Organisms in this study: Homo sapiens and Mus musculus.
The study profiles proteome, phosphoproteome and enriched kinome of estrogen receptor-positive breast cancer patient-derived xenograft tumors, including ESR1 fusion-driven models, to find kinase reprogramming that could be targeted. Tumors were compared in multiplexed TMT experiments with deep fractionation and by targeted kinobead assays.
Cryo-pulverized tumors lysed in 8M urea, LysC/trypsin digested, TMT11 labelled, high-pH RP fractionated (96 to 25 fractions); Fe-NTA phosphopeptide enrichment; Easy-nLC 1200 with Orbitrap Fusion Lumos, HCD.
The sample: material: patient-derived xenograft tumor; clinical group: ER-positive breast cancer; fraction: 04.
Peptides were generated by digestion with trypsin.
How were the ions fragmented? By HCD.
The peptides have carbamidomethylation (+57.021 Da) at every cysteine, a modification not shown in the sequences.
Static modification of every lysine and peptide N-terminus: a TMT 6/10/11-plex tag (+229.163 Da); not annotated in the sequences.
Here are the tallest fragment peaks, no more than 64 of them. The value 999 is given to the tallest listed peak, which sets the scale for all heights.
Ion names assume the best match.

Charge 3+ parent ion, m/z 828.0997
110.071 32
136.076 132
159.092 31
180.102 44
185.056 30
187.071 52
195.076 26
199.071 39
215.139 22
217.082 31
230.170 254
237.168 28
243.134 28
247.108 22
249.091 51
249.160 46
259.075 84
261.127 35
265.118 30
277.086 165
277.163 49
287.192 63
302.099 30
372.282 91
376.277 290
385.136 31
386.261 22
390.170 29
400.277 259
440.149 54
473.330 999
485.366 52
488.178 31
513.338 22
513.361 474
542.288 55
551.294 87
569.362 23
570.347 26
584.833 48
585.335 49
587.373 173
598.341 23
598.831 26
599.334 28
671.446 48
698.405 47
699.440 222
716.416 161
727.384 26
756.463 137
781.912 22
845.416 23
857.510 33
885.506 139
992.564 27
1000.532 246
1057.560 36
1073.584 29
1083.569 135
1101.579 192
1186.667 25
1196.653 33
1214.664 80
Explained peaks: y1 +K 376.277; y2 +P 473.330; y2^2 237.168; y3 +N 587.373; y4 +E 716.416; y6 +YL 992.564; b1 +G 287.192; b2 +I 400.277; b3 +I 513.361; b4 +W 699.440; b5 +G 756.463; b6 +E 885.506; b7 +D 1000.532; b8 +T 1101.579; b9 +L 1214.664; y3-18 569.362; y3-17 570.347; y4-18 698.405; b8-18 1083.569; b9-18 1196.653; a2 372.282; a3 485.366; a4 671.446; a6 857.510; a8 1073.584; a9 1186.667; GE internal 187.071; DT-18 internal 199.071; TL internal 215.139; DT internal 217.082; LE internal 243.134; M(ox)E-28 internal 249.091; M(ox)E-18 internal 259.075; LM(ox) internal 261.127; M(ox)E internal 277.086; GED internal 302.099; LM(ox)E internal 390.170; M(ox)EY internal 440.149; WGED internal 488.178; imm Y 136.076; imm W 159.092; intact tag 230.170
Match: GIIWGEDTLM(ox)EYLENPK (confident)
Mass error: -3.8 ppm; Backbone bonds with an ion: 14 of 16; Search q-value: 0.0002; Protein match: Cytochrome c (CYCS, P99999); Residues: 57-73; Species: Homo sapiens; Measured neutral mass: 2481.277 Da